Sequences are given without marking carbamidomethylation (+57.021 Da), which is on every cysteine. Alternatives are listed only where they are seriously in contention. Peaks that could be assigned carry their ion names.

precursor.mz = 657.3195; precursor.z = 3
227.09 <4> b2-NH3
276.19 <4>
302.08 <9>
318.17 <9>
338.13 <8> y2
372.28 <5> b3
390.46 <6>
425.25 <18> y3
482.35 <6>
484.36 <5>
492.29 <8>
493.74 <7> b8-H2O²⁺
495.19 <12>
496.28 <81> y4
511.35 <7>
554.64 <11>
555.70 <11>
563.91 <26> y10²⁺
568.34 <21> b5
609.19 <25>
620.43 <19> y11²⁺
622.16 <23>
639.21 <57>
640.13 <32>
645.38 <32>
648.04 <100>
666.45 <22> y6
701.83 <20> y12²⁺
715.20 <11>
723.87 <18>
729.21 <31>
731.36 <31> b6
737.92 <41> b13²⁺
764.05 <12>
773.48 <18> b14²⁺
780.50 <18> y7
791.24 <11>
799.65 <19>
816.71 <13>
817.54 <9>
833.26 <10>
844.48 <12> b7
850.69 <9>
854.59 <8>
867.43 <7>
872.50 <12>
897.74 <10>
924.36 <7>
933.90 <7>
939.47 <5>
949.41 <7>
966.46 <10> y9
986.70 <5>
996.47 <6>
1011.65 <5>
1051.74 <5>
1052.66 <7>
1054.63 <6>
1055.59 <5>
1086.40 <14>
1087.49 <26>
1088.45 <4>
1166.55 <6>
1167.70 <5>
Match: KDQPVYLCDANGIASYR
Confidence in the match: firm
Modifications: only the fixed ones
Monoisotopic mass: 1968.9364 Da
Precursor mass error: +0.2 ppm
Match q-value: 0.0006
Protein: Uncharacterized protein (NWMN_1438, A0A0H3K8R8)
Residues: 81-97
Protein's organism: Staphylococcus aureus
Observed mass: 1968.937 Da

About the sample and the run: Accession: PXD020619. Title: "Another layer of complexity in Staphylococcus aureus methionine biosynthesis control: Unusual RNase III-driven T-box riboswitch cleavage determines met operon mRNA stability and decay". Derived from Staphylococcus aureus subsp. aureus str. Newman. Sample details: strain: Newman; material: cells; medium: chemically defined medium without methionine; treatment: methionine addition after methionine deprivation; dose: 10 mM methionine. For digestion, trypsin was used. Fragment tolerance: 0.5 m/z.